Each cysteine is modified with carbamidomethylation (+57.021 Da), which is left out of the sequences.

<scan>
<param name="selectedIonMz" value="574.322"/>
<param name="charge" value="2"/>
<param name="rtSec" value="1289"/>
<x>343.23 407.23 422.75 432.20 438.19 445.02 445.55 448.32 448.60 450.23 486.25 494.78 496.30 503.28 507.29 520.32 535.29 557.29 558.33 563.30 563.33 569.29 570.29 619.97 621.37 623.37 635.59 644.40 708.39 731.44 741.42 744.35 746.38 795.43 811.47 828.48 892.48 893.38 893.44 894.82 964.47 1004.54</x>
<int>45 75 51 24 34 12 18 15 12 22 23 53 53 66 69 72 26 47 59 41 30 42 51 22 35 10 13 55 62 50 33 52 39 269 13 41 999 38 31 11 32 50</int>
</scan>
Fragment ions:
| m/z | ion |
|---|---|
| 407.23 | y3 |
| 520.32 | y4 |
| 621.37 | y5 |
| 708.39 | y6 |
| 795.43 | y7 |
| 892.48 | y8 |
| 503.28 | y9++ |
| 741.42 | b8 |
| 644.40 | y6-CH4SO |
| 828.48 | y8-CH4SO |
| 494.78 | y9-NH3++ |
Leading candidate: AALPSSTIM[+15.9949]IK (0.99)
Mods: oxidation on M9 | Chemical formula: C50H90N12O16S | Calculated monoisotopic mass: 1146.6318 Da | Share of listed intensity explained: 63% | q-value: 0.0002

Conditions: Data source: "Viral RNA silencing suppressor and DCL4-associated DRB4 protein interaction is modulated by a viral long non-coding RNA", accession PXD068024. Organism(s): Nicotiana benthamiana. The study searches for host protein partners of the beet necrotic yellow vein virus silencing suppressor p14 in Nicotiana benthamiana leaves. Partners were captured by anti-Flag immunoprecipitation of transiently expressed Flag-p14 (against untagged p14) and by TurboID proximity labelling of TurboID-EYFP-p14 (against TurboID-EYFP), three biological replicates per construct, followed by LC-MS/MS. The sample: material: leaf; treatment: TurboID-EYFP-p14 (bait); extract: streptavidin enrichment of biotinylated proteins; dose: 200 µM biotin; time: 40 h post-infiltration plus 6 h biotin; method: timsTOF Pro 2, DDA. Cleaved with trypsin.